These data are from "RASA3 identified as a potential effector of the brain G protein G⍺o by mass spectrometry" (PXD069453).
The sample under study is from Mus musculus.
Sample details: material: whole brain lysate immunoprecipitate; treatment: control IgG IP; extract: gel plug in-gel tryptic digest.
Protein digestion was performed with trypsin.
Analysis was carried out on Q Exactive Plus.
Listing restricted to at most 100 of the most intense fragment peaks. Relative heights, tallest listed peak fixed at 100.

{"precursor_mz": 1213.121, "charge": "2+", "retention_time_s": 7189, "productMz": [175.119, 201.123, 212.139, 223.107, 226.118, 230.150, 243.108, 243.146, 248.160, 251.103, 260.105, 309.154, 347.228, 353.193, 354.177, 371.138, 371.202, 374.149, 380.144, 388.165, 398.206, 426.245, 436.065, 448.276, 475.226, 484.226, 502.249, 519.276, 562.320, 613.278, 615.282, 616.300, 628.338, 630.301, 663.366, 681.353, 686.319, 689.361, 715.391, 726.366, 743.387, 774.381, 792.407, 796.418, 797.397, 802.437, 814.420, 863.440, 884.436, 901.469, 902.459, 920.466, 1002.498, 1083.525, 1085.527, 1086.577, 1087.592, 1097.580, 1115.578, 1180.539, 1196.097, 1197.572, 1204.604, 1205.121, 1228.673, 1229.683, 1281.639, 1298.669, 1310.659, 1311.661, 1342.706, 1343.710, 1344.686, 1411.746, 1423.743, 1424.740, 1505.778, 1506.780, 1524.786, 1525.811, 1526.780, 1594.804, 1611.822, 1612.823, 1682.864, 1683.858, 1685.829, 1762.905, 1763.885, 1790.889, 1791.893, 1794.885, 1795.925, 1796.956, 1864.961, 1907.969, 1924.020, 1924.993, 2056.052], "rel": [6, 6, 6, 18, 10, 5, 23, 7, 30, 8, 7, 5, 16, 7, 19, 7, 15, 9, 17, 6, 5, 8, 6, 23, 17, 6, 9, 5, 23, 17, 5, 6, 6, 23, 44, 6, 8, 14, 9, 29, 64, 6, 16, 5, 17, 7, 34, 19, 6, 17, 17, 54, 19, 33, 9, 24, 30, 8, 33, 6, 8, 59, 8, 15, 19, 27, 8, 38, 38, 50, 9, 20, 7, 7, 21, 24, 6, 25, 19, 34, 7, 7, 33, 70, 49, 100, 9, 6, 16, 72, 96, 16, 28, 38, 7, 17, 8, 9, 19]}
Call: KNQMQIASTLLNYGAETNTVTK - high
Matched intensity: 58%
Bonds covered: 19 of 21
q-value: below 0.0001
Protein match: Ankyrin-2 (Ank2, Q8C8R3)
Position in protein: 639-660
Annotated peaks: [(743.387, "b6"), (1197.572, "y11"), (920.466, "y9"), (1311.661, "y12 iso1"), (1682.864, "y16"), (663.366, "y6"), (1310.659, "y12"), (814.420, "b7"), (1611.822, "y15"), (1115.578, "b10"), (1083.525, "y10"), (248.160, "y2"), (1087.592, "a10"), (726.366, "b6-17"), (1795.925, "y17"), (1229.683, "b11 iso1"), (1506.780, "y14-18"), (1424.740, "y13 iso1"), (448.276, "y4"), (630.301, "b5"), (562.320, "y5"), (243.108, "internal NQ"), (1423.743, "y13"), (1228.673, "b11"), (354.177, "b3-17"), (1002.498, "b9"), (1524.786, "y14"), (863.440, "y8"), (613.278, "b5-17"), (901.469, "b8"), (797.397, "b7-17"), (902.459, "y9-18"), (792.407, "y7"), (347.228, "y3"), (371.202, "b3"), (226.118, "b2-17"), (715.391, "a6"), (1342.706, "b12"), (502.249, "b4"), (374.149, "internal NQM"), (1204.604, "precursor-17^2"), (1924.020, "y18"), (1097.580, "b10-18"), (243.146, "b2"), (260.105, "internal QM"), (1594.804, "y15-17"), (353.193, "b3-18"), (1505.778, "b13"), (388.165, "internal QMQ"), (201.123, "internal TV"), (1180.539, "y11-17"), (884.436, "b8-17"), (484.226, "b4-18"), (796.418, "b7-18"), (230.150, "y2-18")]